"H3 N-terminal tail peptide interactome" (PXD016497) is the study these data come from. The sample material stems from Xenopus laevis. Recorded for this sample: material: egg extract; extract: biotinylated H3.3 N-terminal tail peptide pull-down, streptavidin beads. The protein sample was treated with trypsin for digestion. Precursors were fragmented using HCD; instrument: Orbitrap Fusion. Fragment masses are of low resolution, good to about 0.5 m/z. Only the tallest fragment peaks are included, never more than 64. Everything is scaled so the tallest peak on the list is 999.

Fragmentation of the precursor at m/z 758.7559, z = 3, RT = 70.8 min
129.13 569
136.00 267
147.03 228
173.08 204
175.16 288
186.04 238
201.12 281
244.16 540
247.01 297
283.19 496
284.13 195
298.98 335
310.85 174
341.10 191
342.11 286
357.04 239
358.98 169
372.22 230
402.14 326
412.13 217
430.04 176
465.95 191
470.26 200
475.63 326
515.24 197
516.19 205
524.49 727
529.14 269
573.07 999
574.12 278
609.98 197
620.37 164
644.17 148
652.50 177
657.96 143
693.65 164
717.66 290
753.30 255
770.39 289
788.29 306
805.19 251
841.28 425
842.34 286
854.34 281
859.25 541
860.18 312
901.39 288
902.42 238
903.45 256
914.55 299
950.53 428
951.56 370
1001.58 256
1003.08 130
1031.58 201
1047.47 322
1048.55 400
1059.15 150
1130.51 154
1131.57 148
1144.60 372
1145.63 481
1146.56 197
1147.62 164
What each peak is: 129.13 (y1-H2O); 147.03 (y1); 173.08 (a2); 201.12 (b2); 244.16 (y2); 515.24 (y5); 524.49 (y10^2); 573.07 (y11^2); 620.37 (b7); 950.53 (y9); 1047.47 (y10); 1130.51 (b13); 1144.60 (y11)
ID: SLAPPPGPPGSTAPPPPLQSALPK (0.99)
Monoisotopic mass: 2273.2420 Da; Precursor mass error: +1.7 ppm; Matched intensity: 28%; Backbone bonds with an ion: 8 of 23; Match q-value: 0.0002; Organism: Xenopus laevis